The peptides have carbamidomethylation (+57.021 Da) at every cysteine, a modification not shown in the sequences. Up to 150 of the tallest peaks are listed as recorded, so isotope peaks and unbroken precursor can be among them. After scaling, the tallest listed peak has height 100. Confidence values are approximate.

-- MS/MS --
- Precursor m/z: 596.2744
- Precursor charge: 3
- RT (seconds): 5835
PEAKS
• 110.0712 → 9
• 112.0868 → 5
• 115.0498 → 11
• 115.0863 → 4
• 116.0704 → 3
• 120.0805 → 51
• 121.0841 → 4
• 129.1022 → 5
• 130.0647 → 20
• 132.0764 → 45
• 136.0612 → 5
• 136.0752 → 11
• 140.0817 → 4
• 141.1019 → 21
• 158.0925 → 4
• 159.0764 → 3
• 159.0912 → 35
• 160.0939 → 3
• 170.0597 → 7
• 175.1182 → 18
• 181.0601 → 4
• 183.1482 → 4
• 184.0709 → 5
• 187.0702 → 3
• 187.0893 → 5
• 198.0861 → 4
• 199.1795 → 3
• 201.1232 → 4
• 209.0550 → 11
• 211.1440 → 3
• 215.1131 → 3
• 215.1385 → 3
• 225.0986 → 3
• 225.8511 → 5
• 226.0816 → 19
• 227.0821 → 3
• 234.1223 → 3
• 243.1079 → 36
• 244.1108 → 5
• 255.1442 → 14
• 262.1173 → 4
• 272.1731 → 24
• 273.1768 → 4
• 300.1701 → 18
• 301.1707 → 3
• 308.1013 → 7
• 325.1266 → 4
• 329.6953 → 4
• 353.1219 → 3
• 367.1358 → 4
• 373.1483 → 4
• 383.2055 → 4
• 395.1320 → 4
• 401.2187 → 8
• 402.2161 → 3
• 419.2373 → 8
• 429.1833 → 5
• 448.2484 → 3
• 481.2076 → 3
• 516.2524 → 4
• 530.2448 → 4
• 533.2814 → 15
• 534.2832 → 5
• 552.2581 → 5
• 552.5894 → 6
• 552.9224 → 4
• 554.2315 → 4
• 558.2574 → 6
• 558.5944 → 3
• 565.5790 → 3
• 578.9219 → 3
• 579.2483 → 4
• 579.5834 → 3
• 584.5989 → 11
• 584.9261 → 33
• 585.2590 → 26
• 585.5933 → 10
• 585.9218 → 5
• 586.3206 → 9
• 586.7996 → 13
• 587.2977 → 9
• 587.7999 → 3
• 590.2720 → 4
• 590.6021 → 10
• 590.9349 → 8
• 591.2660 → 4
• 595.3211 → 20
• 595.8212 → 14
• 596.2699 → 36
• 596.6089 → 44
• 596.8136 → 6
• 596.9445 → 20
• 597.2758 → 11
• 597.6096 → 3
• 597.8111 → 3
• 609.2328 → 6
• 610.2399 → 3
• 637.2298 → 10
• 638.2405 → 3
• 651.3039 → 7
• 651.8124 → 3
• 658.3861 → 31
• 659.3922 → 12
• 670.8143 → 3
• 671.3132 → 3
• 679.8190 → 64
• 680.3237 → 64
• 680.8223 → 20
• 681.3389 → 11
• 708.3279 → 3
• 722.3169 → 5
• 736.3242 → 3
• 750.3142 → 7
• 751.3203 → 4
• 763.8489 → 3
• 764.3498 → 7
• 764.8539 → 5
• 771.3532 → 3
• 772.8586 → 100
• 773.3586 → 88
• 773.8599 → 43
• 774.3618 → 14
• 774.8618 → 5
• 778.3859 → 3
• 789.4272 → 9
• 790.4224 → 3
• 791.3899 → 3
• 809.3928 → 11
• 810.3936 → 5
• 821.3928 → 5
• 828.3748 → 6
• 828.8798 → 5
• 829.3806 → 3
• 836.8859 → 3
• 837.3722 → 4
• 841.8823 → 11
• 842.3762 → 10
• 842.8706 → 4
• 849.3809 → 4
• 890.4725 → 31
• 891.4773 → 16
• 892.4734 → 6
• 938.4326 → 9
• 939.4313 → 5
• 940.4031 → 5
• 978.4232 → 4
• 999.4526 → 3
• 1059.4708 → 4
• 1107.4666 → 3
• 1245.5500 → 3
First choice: NQWGEIVEEFNFPR, carrying a sodium ion in place of a proton (+21.982 Da) at an undetermined site
Estimated confidence: 90%
Protein match: AT-rich interactive domain-containing protein 2 (ARID2, Q68CP9)
Protein positions: 67-80
Neutral mass: 1785.801 Da
Annotated peaks: 112.0868 imm. R-NH3, 120.0805 imm. F, 121.0841 imm. F+i, 158.0925 y1-NH3, 159.0912 imm. W, 160.0939 imm. W+i, 175.1182 y1, 215.1131 a2, 225.0986 b2-H2O, 226.0816 b2-NH3, 227.0821 b2-NH3+i, 234.1223 int. FN-CO, 243.1079 b2, 244.1108 b2+i, 255.1442 y2-NH3, 262.1173 int. FN, 272.1731 y2, 273.1768 y2+i, 395.1320 int. WGE[Cation:Na], 402.2161 y3-NH3, 419.2373 y3, 429.1833 b3, 516.2524 y4-NH3, 533.2814 y4, 534.2832 y4+i, 558.2574 y13(3+), 558.5944 y13(3+)+i, 590.2720 parent-H2O(3+), 590.6021 parent-NH3(3+), 590.9349 parent-NH3(3+)+i, 591.2660 parent-NH3(3+)+2i, 596.2699 parent(3+), 596.6089 parent(3+)+i, 596.9445 parent(3+)+2i, 597.2758 parent(3+)+3i, 609.2328 a5, 610.2399 a5+i, 637.2298 b5, 651.3039 y10(2+), 670.8143 y11-H2O(2+), 671.3132 y11-H2O(2+)+i, 679.8190 y11(2+), 680.3237 y11(2+)+i, 680.8223 y11(2+)+2i, 722.3169 a6, 750.3142 b6, 751.3203 b6+i, 763.8489 y12-H2O(2+), 764.3498 y12-NH3(2+), 764.8539 y12-NH3(2+)+i, 772.8586 y12(2+), 773.3586 y12(2+)+i, 773.8599 y12(2+)+2i, 774.3618 y12(2+)+3i, 809.3928 y6, 810.3936 y6+i, 821.3928 a7, 828.3748 y13-NH3(2+), 828.8798 y13-NH3(2+)+i, 829.3806 y13-NH3(2+)+2i, 836.8859 y13(2+), 849.3809 b7, 938.4326 y7, 939.4313 y7+i, 978.4232 b8, 1107.4666 b9

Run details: The analysed material came from Homo sapiens. Experimental condition: strain: Expi293F; material: purified recombinant PBAF complex bound to acetylated nucleosome; treatment: DSS cross-linking with ADP-BeF3. The proteins underwent trypsin digestion. Acquisition details: instrument Q Exactive, fragmentation HCD.